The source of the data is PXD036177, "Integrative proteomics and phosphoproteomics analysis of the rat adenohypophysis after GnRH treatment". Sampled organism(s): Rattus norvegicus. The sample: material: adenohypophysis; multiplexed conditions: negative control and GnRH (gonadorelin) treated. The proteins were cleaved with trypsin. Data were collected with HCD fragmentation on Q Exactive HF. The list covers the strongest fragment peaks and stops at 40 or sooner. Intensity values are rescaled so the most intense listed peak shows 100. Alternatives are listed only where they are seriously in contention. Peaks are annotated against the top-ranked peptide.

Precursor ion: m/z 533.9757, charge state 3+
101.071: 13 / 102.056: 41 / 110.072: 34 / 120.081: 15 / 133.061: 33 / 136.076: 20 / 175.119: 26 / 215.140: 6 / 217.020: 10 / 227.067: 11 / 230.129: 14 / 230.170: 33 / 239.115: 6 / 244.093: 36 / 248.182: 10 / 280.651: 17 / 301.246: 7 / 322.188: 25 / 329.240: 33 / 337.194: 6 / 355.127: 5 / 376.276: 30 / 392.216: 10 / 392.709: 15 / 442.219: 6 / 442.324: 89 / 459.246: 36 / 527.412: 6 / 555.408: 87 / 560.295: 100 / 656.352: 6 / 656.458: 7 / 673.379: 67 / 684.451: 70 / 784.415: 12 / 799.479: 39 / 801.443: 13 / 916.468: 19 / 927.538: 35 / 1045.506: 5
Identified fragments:
175.119: y1 +R
322.188: y2 +F
459.246: y3 +H
230.129: y3^2+
560.295: y4 +T
280.651: y4^2+
673.379: y5 +I
337.194: y5^2+
801.443: y6 +Q
916.468: y7 +N[Deamidated]
1045.506: y8 +E
329.240: b1 +[TMT6plex]-V
442.324: b2 +L
555.408: b3 +L
684.451: b4 +E
799.479: b5 +N[Deamidated]
927.538: b6 +Q
442.219: y3-17
656.352: y5-17
784.415: y6-17
392.216: y6-18^2+
392.709: y6-17^2+
301.246: a1
527.412: a3
656.458: a4
215.140: int IT
239.115: int TH
244.093: int N[Deamidated]Q
101.071: immonium Q
102.056: immonium E
110.072: immonium H
120.081: immonium F
230.170: tag ion
Best candidate: [TMT6plex]-VLLEN[Deamidated]QITHFR
ID confidence: 0.99
Alternatives: none in contention
Molecular formula: C70[13C]4H119N18[15N]O20
Monoisotopic mass: 1598.8983 Da
Precursor error: +4.3 ppm
Backbone bonds with an ion: 10 of 10
Order not shown by the fragments: none